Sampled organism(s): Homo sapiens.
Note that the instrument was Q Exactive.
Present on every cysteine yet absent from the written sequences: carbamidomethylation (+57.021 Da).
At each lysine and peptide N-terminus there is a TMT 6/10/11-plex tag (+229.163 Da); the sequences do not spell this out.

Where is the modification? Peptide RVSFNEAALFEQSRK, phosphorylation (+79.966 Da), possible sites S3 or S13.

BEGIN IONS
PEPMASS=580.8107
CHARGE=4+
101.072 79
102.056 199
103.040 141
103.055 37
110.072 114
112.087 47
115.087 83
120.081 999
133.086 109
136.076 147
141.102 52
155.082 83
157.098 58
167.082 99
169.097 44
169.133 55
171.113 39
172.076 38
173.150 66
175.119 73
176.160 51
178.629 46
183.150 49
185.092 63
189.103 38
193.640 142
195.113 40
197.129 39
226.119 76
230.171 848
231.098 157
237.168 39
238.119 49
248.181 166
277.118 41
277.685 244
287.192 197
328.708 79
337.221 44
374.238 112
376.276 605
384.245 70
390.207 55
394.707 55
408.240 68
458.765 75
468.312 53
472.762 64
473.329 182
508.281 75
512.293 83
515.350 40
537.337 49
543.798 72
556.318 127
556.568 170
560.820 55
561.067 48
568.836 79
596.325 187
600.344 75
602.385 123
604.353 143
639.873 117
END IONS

The modification lies on S3, hence RVS(ph)FNEAALFEQSRK. For y(4)²⁺ at 374.238, y(8)²⁺ at 604.353 and y(9)²⁺ at 639.873, S3 gives a match and placement on S13 gives none.

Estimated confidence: 99%
Annotation:
120.081 imm. F
230.171 intact tag
376.276 y(1)
277.685 b(3)-H3PO4²⁺
102.056 imm. E
556.568 p-H3PO4⁴⁺ iso1
604.353 y(8)²⁺
193.640 b(1)²⁺
556.318 p-H3PO4⁴⁺
602.385 y(3)-NH3
639.873 y(9)²⁺
374.238 y(4)²⁺
512.293 y(6)²⁺
568.836 y(7)²⁺
101.072 imm. Q
600.344 b(9)-H3PO4²⁺
508.281 b(7)-H3PO4²⁺
543.798 b(8)-H3PO4²⁺
408.240 b(5)-H3PO4²⁺
472.762 b(6)-H3PO4²⁺
390.207 LFE internal
468.312 b(2)-NH3
112.087 imm. R-NH3
277.118 FE internal
515.350 y(2)-NH3